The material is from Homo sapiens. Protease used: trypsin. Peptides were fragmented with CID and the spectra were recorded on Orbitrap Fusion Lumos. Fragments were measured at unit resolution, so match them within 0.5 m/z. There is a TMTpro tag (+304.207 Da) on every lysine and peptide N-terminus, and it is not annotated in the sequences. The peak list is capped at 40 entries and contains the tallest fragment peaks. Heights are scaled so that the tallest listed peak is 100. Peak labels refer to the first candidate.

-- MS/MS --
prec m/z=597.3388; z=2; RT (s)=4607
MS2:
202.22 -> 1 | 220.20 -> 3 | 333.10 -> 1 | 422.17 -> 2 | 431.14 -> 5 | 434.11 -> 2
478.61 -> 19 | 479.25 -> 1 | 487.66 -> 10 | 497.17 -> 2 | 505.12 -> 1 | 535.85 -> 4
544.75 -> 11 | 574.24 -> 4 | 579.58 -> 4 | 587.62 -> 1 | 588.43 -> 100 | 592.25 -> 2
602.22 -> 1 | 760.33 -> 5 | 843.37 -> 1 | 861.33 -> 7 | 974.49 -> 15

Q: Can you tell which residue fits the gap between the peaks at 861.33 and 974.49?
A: Gap 113.16: leucine or isoleucine (L/I), residue mass 113.08.

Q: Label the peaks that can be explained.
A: y3 +LNS = 333.10 | b3 +LSS = 592.25 | b5 +PA = 760.33 | b6 +T = 861.33 | b7 +L = 974.49 | b3-H2O = 574.24 | b6-H2O = 843.37 | parent-H2O++ = 588.43

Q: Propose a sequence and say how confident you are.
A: LSSPATLNS
Confidence in the match: 0.99
Alternative assignments: none in contention

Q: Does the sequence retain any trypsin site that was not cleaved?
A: Count: 0.

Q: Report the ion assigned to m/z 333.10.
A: Ion y3 is the peak at m/z 333.10: the last 3 residues (LNS), charge 1+.

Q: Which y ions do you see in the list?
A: y3.

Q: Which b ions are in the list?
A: b3, b5, b6 and b7.